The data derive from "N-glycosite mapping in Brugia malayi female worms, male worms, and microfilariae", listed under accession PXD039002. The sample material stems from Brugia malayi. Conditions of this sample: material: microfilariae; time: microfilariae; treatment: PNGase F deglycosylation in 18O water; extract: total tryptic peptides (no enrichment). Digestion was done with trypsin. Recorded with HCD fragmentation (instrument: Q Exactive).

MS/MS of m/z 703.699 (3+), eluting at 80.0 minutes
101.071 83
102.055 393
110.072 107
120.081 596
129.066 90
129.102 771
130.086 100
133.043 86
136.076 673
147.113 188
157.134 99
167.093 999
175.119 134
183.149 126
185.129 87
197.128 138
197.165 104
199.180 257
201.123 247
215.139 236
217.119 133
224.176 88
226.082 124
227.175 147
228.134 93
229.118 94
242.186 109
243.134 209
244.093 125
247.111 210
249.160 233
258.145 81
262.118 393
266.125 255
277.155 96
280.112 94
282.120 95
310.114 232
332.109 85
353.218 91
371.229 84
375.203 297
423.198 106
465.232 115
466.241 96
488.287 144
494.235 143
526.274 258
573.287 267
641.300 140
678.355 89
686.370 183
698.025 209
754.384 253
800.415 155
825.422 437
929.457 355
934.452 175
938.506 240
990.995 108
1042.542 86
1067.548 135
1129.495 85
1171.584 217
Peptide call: KLESDINELEIALDH[Carbamidomethyl]ANK (70%)
Peak assignments: 147.11 -> y1 +K; 526.27 -> y4 +H[Carbamidomethyl]AN; 641.30 -> y5 +D; 754.38 -> y6 +L; 825.42 -> y7 +A; 938.51 -> y8 +I; 1067.55 -> y9 +E; 934.45 -> y16²⁺; 991.00 -> y17²⁺ +L; 242.19 -> b2 +KL; 371.23 -> b3 +E; 573.29 -> b5 +SD; 686.37 -> b6 +I; 800.42 -> b7 +N; 929.46 -> b8 +E; 465.23 -> b8²⁺; 1042.54 -> b9 +L; 1171.58 -> b10 +E; 678.36 -> b12²⁺ +IA; 129.10 -> y1-H2O; 130.09 -> y1-NH3; 224.18 -> b2-H2O; 353.22 -> b3-H2O; 698.03 -> prec-NH3³⁺; 332.11 -> internal-ESD; 423.20 -> internal-LDH[Carbamidomethyl]; 494.24 -> internal-ALDH[Carbamidomethyl]; 102.06 -> imm(E); 110.07 -> imm(H)